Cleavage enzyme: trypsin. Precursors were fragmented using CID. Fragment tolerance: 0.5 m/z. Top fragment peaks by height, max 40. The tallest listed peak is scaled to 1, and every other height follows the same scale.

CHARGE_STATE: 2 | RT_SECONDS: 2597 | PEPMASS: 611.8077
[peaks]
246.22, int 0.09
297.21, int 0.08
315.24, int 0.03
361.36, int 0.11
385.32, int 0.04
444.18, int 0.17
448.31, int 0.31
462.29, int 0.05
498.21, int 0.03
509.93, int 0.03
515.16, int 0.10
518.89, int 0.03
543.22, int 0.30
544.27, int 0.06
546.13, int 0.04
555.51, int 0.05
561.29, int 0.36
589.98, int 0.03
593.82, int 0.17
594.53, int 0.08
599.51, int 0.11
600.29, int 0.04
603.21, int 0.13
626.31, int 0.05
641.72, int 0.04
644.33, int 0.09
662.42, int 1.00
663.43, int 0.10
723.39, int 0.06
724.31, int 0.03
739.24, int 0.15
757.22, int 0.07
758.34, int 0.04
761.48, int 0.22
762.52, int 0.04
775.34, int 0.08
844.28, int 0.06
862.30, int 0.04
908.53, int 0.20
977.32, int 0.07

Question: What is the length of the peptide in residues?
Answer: Length: 11 residues.

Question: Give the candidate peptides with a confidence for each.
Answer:
  EGQFVTLSDAR | high, 99%

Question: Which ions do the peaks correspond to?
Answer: 246.22 y2, 297.21 b3-H2O, 315.24 b3, 361.36 y3, 444.18 b4-H2O, 448.31 y4, 462.29 b4, 518.89 y9²⁺, 543.22 b5-H2O, 561.29 y5 or b5, 644.33 b6-H2O, 662.42 y6, 663.43 y6+i, 761.48 y7, 762.52 y7+i, 775.34 b7, 908.53 y8

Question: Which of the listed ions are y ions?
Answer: y2, y3, y4, y6, y7, y8 and y9.

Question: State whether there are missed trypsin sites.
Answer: There are none.

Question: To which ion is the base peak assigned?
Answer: The ion y6 gives the peak at m/z 662.42; it corresponds to the last 6 residues (TLSDAR), charge 1+.